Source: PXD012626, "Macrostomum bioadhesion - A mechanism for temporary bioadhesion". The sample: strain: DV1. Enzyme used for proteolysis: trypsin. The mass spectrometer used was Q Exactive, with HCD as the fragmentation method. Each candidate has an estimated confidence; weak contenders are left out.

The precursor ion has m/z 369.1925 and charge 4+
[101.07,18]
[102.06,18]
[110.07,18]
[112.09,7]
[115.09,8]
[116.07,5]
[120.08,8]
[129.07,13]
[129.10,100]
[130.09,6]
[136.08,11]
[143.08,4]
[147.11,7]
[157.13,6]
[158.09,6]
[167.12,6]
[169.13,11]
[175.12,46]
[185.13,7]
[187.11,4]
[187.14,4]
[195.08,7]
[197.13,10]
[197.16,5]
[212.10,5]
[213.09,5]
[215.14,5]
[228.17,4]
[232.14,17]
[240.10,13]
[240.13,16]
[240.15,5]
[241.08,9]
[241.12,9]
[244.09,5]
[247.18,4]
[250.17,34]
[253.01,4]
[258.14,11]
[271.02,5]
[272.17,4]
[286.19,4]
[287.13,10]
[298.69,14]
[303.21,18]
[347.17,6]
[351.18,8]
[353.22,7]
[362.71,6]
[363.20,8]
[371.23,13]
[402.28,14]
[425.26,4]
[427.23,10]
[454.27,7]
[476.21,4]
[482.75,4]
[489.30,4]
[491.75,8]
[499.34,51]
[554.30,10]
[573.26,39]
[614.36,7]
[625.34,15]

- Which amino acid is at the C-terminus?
  Arginine, written R.

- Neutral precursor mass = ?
  Mass (neutral) 1472.741 Da, computed as (m/z − 1.00728) × 4.

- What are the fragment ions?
  175.12: y1 | 232.14: y2 | 347.17: y3 | 476.21: y4 | 573.26: y5 | 287.13: y5^2 | 351.18: y6^2 | 158.09: y1-NH3 | 240.15: b2-CH4SO | 101.07: immonium Q | 102.06: immonium E | 112.09: immonium R-NH3

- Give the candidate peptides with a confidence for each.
  M(ox)RQELVKPEDGR
Probability: 0.99
Apparently also in the isolation window: KELTQEQDPVKR (4+, m/z 368.45): 258.14: b2 | 303.21: y2 | 371.23: b3 | 402.28: y3 | 499.34: y4 | 614.36: y5